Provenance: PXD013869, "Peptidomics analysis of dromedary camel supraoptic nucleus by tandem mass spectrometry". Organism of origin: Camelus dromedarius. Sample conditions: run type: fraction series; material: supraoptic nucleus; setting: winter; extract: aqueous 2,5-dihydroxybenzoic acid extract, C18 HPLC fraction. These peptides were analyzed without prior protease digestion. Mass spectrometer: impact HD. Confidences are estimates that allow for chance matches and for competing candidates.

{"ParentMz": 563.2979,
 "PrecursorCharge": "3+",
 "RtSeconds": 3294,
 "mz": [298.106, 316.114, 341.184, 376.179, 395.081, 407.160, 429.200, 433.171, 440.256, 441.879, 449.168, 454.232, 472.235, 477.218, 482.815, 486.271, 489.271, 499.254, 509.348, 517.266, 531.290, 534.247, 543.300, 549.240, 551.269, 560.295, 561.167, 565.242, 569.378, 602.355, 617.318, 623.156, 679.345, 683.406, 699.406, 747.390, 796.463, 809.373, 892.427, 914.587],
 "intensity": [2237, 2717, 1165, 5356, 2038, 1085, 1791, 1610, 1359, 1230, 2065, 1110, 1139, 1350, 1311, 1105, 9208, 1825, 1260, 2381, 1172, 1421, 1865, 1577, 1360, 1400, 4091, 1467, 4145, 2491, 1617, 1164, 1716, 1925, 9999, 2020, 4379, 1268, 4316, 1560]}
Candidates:
1. PMFTGKTEPPILGKGD	90%
Theoretical neutral mass: 1686.8651 Da
Error: +4.0 ppm
Backbone bonds with an ion: 7 of 15
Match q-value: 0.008
Taxon: Camelus dromedarius
Neutral mass: 1686.872 Da
Assignments:
376.179,y4
489.271,y5
602.355,y6
699.406,y7
796.463,y8
477.218,b4
534.247,b5
892.427,b8
472.235,y5-NH3
509.348,PILGK internal